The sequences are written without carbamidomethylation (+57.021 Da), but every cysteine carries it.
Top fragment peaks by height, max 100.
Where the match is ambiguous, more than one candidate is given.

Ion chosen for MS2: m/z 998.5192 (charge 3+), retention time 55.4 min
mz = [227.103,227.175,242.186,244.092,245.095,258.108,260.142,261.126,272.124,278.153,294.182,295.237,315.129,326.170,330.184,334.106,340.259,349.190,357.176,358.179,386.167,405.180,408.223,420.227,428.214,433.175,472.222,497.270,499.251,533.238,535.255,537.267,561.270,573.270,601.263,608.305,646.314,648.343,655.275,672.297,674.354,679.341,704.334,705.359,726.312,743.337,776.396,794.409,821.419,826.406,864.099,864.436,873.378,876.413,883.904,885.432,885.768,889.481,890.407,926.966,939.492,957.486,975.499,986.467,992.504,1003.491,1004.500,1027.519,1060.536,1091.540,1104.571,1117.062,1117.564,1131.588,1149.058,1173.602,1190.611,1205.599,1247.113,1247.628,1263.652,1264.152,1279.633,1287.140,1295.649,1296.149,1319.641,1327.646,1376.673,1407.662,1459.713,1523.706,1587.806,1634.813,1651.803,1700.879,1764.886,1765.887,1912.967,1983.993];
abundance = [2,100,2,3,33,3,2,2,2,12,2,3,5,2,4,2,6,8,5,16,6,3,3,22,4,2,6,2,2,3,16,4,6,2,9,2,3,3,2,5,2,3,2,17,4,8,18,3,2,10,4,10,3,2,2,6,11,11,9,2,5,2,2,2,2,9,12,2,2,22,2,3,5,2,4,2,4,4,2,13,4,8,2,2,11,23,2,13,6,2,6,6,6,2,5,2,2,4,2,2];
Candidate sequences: {"ILIPM[+15.9949]INEAAFIKM[+15.9949]EGVSDIAGIDAAMK": "99%"}
PTMs: oxidation on M5 and oxidation on M14; Monoisotopic mass: 2992.5323 Da; Error: +1.1 ppm; Intensity explained: 78%; Backbone bonds with an ion: 21 of 27; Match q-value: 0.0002; Precursor neutral mass: 2992.536 Da; Order not shown by the fragments: P4-M5, N7-E8, A9-F11, M27-K28
Assigned peaks: 227.175 [b2], 245.095 [int PM[+15.9949]], 1296.149 [y25-CH4SO++ isotope], 1091.540 [y11], 420.227 [y4], 776.396 [y8], 705.359 [y7], 358.179 [int IPM[+15.9949]], 535.255 [y5], 1247.628 [y13], 1327.646 [y25++], 1004.500 [y10], 278.153 [y2], 1295.649 [y25-CH4SO++], 889.481 [y9], 885.768 [y25+++ isotope], 826.406 [y16++], 601.263 [int PM[+15.9949]INE], 349.190 [y3], 1376.673 [y14], 1523.706 [y15], 1459.713 [y15-CH4SO], 472.222 [int PM[+15.9949]IN], 386.167 [int NEAA], 885.432 [y25+++], 1587.806 [y16-CH4SO], 340.259 [b3], 357.176 [int INE], 315.129 [int NEA], 672.297 [int PM[+15.9949]INEA], 1651.803 [y16], 1117.564 [y22-CH4SO++ isotope], 1190.611 [y12], 1149.058 [y22++], 1205.599 [y23++], 1765.887 [y17 isotope], 537.267 [y11-H2O++], 428.214 [int INEA], 258.108 [int DAA], 244.092 [int NE], 794.409 [y16-CH4SO++], 405.180 [int KM[+15.9949]E], 1117.062 [y22-CH4SO++], 648.343 [y6], 1173.602 [b22++], 1027.519 [y20++], 1764.886 [y17], 1700.879 [y17-CH4SO], 272.124 [int EAA], 433.175 [int M[+15.9949]EGV], 242.186 [int IK], 260.142 [y2-H2O], 334.106 [int M[+15.9949]EG], 261.126 [y2-NH3]

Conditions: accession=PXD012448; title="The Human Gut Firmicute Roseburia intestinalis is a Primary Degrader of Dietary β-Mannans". The sample is from Roseburia intestinalis L1-82. Sample conditions: strain: L1-82; genome: PRJNA30005; medium: YCFA with 0.5% acetylated galactoglucomannan; time: mid-exponential phase. The digestion used trypsin. Instrument = Q Exactive; fragmentation = HCD.